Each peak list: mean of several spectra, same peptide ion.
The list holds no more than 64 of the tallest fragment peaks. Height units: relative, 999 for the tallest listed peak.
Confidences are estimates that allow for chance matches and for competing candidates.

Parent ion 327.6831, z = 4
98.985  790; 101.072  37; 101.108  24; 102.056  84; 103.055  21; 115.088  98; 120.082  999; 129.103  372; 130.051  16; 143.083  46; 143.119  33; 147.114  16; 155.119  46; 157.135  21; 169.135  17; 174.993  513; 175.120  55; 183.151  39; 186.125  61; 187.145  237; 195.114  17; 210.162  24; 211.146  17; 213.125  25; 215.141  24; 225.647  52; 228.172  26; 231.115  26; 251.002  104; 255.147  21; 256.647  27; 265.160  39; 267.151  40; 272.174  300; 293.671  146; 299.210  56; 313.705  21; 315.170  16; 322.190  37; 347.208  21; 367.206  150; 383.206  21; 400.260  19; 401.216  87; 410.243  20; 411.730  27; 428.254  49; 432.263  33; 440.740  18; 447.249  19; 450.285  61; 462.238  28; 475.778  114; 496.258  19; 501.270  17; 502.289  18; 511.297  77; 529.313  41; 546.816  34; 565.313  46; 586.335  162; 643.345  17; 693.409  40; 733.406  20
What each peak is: y1 +R = 175.12, y2 +P = 272.17, y3 +E = 401.22, y4 +K = 529.31, y4^2+ = 265.16, y5 +G = 586.34, y5^2+ = 293.67, y6 +F = 733.41, y6^2+ = 367.21, y7^2+ +F = 440.74, b2 +KV = 228.17, b3 +A = 299.21, b4 +E = 428.25, y2-NH3 = 255.15, y3-H2O = 383.21, y4-H2O = 511.30, y4-NH3^2+ = 256.65, y8-H2O^2+ = 496.26, b2-H2O = 210.16, b2-NH3 = 211.15, b4-H2O = 410.24, a1 = 101.11, a4 = 400.26, internal GK = 186.13, internal GKE = 315.17, internal FGKE = 462.24, imm E = 102.06, imm F = 120.08
Top candidate: KVAEFFGKEPR [high]
Modifications: none
Monoisotopic mass: 1306.7034 Da
Explained intensity: 46%
Bonds covered: 9 of 10
Protein match: Chaperone protein DnaK (dnaK, P0A6Y8)
Residues: 352-362
Taxon: Escherichia coli

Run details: The sample was obtained from Escherichia coli. Fragmentation was carried out by HCD.